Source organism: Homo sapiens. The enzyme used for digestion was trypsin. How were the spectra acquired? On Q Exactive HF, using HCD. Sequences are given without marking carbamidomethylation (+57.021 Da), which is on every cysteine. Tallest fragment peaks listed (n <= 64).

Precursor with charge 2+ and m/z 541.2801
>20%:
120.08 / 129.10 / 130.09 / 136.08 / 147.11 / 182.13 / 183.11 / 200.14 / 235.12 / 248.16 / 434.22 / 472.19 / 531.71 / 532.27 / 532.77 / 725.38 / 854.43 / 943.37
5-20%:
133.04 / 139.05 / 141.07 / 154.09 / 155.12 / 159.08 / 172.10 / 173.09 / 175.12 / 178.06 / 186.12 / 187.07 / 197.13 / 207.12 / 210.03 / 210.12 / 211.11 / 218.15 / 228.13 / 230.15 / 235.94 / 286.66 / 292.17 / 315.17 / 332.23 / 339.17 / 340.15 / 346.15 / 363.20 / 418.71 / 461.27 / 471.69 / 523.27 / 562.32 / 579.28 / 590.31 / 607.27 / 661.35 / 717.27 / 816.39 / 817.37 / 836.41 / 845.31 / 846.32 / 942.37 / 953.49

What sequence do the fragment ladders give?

For precursor m/z 541.2801 and charge 2+: neutral mass 1080.546 Da.

y ions: C-terminus first, starting mass water plus a proton (19.018):
y1 147.11: +128.09 = K
y2 248.16: +101.05 = T
y? 434.22: +186.06 = maybe W, or A + D, or E + G; order not shown
y? 562.32: +128.10 = K
y? 725.38: +163.06 = Y
y? 854.43: +129.05 = E
y? 953.49: +99.06 = V
Step from the last y ion to MH+: 128.06 = Q

Putting the steps together: QVEYK(186.06 Da)TK. This is not a full sequence.

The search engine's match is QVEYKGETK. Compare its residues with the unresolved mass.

186.06: GE, 186.064 by calculation
The whole peptide comes to 1080.545 Da, against 1080.546 measured.

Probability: 0.99
Identified fragments: y(1) 147.11 | y(2) 248.16 | y(4) 434.22 | y(5) 562.32 | y(6) 725.38 | y(6)++ 363.20 | y(7) 854.43 | y(8) 953.49 | b(2) 228.13 | y(1)-H2O 129.10 | y(1)-NH3 130.09 | y(2)-H2O 230.15 | y(7)-H2O 836.41 | y(7)-H2O++ 418.71 | b(2)-H2O 210.12 | b(2)-NH3 211.11 | b(3)-H2O 339.17 | b(3)-NH3 340.15 | b(7)-H2O 816.39 | b(7)-NH3 817.37 | a(2) 200.14 | p-H2O++ 532.27 | p-NH3++ 532.77 | internal-GE-CO 159.08 | internal-KG 186.12 | internal-GE 187.07 | internal-YK 292.17 | internal-KGE 315.17 | Imm-Y 136.08